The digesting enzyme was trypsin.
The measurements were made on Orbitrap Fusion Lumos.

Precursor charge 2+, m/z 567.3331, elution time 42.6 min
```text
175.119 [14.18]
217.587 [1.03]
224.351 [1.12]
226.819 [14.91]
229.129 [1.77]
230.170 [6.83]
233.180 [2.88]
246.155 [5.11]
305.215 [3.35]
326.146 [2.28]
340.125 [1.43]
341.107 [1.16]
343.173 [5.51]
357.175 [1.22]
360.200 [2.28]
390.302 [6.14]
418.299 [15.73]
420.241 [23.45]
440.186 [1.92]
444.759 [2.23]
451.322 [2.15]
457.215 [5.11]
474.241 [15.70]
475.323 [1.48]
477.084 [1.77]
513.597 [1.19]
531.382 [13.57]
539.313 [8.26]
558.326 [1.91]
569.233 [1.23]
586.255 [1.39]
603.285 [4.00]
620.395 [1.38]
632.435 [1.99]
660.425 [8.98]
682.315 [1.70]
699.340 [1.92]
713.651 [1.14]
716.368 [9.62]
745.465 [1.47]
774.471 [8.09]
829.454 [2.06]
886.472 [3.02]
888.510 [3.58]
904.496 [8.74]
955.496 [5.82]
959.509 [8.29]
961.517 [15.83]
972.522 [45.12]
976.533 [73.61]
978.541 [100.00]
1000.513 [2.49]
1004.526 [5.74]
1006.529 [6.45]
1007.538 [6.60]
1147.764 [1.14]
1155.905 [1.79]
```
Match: [+304.2071]-LIENNAR (confidence 99%)
Modifications: a TMTpro tag on the N-terminus
Molecular formula: C42[13C]7H85N13[15N]2O15
Calculated mass: 1132.6525 Da
Explained intensity: 26%
Cleavages seen: 6 of 6
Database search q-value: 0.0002
Residues whose order the peaks leave open: none
Peaks accounted for: 175.119 = y1, 229.129 = y2-NH3, 246.155 = y2, 305.215 = intact tag, 343.173 = y3-NH3, 357.175 = internal IEN, 360.200 = y3, 390.302 = a1, 418.299 = b1, 457.215 = y4-NH3, 474.241 = y4, 531.382 = b2, 558.326 = parent-H2O++, 586.255 = y5-NH3, 603.285 = y5, 632.435 = a3, 660.425 = b3, 699.340 = y6-NH3, 716.368 = y6, 774.471 = b4, 888.510 = b5